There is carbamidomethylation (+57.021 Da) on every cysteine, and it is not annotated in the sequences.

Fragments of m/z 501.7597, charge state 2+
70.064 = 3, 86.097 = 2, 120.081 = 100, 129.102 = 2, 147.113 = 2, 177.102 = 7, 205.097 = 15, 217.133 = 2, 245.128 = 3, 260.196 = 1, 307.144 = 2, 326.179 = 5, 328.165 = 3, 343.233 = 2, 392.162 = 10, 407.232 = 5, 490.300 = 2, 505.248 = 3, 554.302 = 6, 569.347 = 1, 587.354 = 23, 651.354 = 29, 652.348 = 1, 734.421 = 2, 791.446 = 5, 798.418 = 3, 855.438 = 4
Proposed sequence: FGFPFM[+15.9949]LK
Confidence: 0.99
Modified residues: oxidation on M6
Matched intensity: 97%
Backbone bonds with an ion: 7 of 7
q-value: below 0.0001
Organism: Sordaria macrospora
Measured neutral mass: 1001.505 Da
Stretches of unproven order: none
Fragment assignments:
120.08  imm. F
651.35  y5
587.35  y5-CH4SO
205.10  b2
392.16  internal PFM[+15.9949]
177.10  a2
554.30  y4
407.23  y3
326.18  y5 2+
791.45  y7-CH4SO
855.44  y7
70.06  imm. P
505.25  internal PFM[+15.9949]L
245.13  internal FP
798.42  y6
86.10  imm. L/I
217.13  internal FP-CO
490.30  y4-CH4SO
343.23  y3-CH4SO
734.42  y6-CH4SO
147.11  y1
129.10  y1-H2O
260.20  y2

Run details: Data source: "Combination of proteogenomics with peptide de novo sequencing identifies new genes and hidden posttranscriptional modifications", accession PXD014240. Origin (species): Sordaria macrospora. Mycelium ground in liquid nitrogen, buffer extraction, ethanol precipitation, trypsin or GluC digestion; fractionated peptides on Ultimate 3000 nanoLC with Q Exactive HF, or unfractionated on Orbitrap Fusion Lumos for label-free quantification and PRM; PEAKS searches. Proteins were proteolysed with trypsin.